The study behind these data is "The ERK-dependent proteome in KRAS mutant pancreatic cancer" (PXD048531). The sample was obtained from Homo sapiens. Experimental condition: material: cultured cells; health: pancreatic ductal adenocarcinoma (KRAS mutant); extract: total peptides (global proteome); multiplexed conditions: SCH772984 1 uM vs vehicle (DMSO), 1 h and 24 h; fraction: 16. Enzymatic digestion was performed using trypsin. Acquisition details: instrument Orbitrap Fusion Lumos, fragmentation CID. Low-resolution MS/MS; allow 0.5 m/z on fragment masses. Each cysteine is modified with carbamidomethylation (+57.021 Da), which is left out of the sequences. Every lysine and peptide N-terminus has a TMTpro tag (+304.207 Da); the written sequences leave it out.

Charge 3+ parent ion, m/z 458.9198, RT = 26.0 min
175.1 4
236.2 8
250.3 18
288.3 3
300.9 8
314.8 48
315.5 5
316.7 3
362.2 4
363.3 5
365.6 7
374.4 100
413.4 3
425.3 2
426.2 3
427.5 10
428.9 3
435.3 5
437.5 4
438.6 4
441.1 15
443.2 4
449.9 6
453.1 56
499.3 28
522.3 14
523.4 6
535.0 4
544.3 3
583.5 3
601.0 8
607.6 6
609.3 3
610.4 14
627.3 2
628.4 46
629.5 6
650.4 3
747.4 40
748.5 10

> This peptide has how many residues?
The peptide is 9 residues long.

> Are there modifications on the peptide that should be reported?
No reportable modification.

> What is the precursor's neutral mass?
1373.738 Da, from (m/z − 1.00728) × 3.

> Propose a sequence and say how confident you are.
* GHEPQSFIR (0.99)

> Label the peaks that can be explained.
m/z 175.1: y1
m/z 250.3: b2^2
m/z 288.3: y2
m/z 314.8: b3^2
m/z 362.2: b1
m/z 363.3: b4^2
m/z 374.4: y6^2
m/z 427.5: b5^2
m/z 435.3: y3
m/z 453.1: precursor-18^3
m/z 499.3: b2
m/z 522.3: y4
m/z 523.4: y4 M+1
m/z 544.3: b7^2
m/z 601.0: b8^2
m/z 610.4: b3-18
m/z 628.4: b3
m/z 629.5: b3 M+1
m/z 650.4: y5
m/z 747.4: y6
m/z 748.5: y6 M+1

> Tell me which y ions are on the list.
y1, y2, y3, y4, y5 and y6.

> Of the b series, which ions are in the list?
b1, b2, b3, b4, b5, b7 and b8.

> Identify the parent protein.
Testis-specific Y-encoded-like protein 1 (TSPYL1, Q9H0U9), residues 360 to 368.